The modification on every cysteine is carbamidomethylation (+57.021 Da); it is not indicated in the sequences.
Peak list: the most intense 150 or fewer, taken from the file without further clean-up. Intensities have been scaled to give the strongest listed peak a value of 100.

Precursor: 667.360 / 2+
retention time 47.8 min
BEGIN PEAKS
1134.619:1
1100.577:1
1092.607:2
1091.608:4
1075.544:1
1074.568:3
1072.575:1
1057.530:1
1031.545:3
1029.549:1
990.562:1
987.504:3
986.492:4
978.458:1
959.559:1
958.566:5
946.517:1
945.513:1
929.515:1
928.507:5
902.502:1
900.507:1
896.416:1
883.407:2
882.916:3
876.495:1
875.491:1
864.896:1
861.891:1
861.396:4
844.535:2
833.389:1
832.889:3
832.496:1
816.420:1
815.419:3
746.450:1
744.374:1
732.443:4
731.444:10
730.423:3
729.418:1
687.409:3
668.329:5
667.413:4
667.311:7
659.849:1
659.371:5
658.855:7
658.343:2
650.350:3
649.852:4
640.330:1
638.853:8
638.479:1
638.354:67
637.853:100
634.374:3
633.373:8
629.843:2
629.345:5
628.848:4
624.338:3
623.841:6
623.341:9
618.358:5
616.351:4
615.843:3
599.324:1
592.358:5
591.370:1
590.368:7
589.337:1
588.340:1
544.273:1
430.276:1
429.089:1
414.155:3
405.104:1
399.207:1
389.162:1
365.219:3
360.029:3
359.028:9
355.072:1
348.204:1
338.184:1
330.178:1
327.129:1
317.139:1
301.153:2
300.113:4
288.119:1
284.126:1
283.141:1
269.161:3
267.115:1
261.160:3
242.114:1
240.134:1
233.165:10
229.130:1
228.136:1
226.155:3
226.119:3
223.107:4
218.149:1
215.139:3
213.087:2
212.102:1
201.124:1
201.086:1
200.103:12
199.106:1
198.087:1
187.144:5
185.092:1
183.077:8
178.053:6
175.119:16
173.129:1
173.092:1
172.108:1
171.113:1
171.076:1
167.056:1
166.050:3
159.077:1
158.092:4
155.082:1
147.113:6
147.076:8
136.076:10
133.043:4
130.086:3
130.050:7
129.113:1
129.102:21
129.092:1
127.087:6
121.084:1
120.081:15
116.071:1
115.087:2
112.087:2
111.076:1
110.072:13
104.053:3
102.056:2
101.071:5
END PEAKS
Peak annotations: Q immonium (101.071), E immonium (102.056), F immonium (120.081), F immonium 13C (121.084), y1-18 (129.102), y1-17 (130.086), y1 (147.113), a2 (172.108), b2-17 (183.077), b2 (200.103), y2-17 (201.124), y2 (218.149), b3-18 (283.141), b3-17 (284.126), b3 (301.153), y3 (365.219), y5-17 (616.351), y5 (633.373), y5 13C (634.374), precursor-17^2 (658.855), y6-17 (729.418), y6 (746.450), y7 (875.491), y10 (1134.619)
Leading candidate: AQTSAELPK(+43.01)FAK (prob. 75%); else none of these (prob. 25%)
Observed mass: 1332.705 Da

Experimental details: The specimen is from Dreissena polymorpha. Proteolysis: trypsin. Measurements were performed with Q Exactive HF as the instrument.